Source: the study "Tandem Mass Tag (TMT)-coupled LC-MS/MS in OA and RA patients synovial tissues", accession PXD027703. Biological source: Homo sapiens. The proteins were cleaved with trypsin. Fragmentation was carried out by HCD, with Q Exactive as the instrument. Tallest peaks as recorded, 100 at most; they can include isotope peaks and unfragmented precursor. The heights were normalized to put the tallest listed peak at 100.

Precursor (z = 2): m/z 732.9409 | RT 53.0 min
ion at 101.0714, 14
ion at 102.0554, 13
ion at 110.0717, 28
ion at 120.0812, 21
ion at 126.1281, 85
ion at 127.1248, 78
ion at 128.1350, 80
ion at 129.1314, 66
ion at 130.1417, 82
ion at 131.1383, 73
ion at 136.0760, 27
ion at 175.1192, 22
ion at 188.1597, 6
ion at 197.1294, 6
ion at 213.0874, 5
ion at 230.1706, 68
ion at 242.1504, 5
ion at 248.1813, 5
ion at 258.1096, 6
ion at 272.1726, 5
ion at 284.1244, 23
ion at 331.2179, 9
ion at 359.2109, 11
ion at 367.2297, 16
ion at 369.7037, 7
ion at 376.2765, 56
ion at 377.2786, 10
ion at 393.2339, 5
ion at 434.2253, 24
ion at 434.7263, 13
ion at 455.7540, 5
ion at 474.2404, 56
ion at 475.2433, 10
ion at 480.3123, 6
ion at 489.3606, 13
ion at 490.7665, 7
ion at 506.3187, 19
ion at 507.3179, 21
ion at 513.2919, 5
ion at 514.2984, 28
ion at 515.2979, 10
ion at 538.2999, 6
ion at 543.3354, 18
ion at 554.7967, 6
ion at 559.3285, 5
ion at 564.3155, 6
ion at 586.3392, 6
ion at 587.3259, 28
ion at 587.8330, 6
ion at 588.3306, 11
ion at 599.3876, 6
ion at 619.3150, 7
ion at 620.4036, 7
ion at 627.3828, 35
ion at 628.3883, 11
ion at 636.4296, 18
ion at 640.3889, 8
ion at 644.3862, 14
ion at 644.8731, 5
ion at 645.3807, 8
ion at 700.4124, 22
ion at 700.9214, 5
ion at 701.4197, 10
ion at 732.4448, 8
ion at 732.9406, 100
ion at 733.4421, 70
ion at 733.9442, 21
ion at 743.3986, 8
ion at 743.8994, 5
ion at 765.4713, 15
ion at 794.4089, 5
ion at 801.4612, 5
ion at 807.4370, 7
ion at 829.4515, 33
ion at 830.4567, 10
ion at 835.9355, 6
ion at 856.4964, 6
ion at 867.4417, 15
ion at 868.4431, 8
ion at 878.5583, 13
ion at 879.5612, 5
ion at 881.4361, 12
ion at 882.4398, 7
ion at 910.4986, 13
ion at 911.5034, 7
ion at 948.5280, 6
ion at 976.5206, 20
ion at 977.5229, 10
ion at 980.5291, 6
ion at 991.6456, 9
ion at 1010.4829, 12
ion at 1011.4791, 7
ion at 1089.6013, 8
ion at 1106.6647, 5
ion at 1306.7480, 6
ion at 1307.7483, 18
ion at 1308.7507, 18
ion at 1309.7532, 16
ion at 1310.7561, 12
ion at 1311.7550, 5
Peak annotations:
y1 +K(+229.16) 376.2765
y2 +I 489.3606
y3 +F 636.4296
y4 +E 765.4713
y5 +L 878.5583
y6 +I 991.6456
y7 +D 1106.6647
b1 +(+229.16)-E 359.2109
b2 +D 474.2404
b3 +I 587.3259
b4 +L 700.4124
b5 +E 829.4515
b6 +F 976.5206
b7 +I 1089.6013
a1 331.2179
a3 559.3285
a5 801.4612
a6 948.5280
precursor 2+ 732.9406
immonium E 102.0554
immonium F 120.0812
tag ion 230.1706
reporter 126.1281
reporter 127.1248
reporter 128.1350
reporter 129.1314
reporter 130.1417
reporter 131.1383
y1 isotope 377.2786
b2 isotope 475.2433
b3 isotope 588.3306
b4 isotope 701.4197
precursor 2+ isotope 733.4421
precursor 2+ 2nd isotope 733.9442
b5 isotope 830.4567
y5 isotope 879.5612
b6 isotope 977.5229
Matches:
1) (+229.16)-EDILEFIK(+229.16) (99%)
PTMs: a TMT 6/10/11-plex tag on the N-terminus and a TMT 6/10/11-plex tag on K8 | Elemental formula: C63[13C]8H115N11[15N]2O19 | Monoisotopic mass: 1463.8641 Da | Error: +2.1 ppm | Bond coverage: 7 of 7 | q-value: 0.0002 | Source protein: Cullin-5 (CUL5, Q93034) | Protein positions: 67-74 | Observed mass: 1463.867 Da | Order taken from the database: none